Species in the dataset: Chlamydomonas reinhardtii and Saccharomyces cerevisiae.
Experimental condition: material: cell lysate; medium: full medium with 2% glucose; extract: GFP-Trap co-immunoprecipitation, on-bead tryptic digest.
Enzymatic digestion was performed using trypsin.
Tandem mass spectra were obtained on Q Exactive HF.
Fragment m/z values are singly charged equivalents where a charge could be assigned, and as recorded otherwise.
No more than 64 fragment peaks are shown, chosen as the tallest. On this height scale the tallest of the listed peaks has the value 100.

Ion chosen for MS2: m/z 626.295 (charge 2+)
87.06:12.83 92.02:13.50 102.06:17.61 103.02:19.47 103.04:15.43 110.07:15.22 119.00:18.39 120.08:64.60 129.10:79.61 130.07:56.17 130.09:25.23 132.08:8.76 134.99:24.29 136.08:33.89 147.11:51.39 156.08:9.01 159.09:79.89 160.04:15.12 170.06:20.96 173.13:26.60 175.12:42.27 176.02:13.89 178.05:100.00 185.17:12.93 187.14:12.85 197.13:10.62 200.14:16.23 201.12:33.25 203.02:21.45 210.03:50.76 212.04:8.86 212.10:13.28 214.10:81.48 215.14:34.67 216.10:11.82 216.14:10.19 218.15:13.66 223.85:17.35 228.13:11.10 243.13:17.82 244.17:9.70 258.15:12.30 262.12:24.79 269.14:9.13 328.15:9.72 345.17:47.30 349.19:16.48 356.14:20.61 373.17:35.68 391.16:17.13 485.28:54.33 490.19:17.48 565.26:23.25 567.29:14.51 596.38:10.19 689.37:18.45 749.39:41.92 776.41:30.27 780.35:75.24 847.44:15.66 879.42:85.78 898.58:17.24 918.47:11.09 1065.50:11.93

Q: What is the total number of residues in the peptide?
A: Number of residues: 10.

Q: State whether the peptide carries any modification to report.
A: No, none.

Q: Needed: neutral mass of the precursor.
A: Taking the proton mass 1.00728 off the m/z and then multiplying by 2 gives 1250.575 Da.

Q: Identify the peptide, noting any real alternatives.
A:
1) WWVSQSEMAK, secure

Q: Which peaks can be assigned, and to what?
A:
mz,ion
102.06,imm. E
129.10,y(1)-18
130.09,y(1)-17
147.11,y(1)
159.09,imm. W
200.14,y(2)-18
201.12,y(2)-17
218.15,y(2)
345.17,a(2)
349.19,y(3)
373.17,b(2)
565.26,y(5)
780.35,y(7)
879.42,y(8)
1065.50,y(9)

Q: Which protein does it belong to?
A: Valine--tRNA ligase, mitochondrial (VAS1, P07806, Saccharomyces cerevisiae), residues 524 to 533.

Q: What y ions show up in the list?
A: y1, y2, y3, y5, y7, y8 and y9.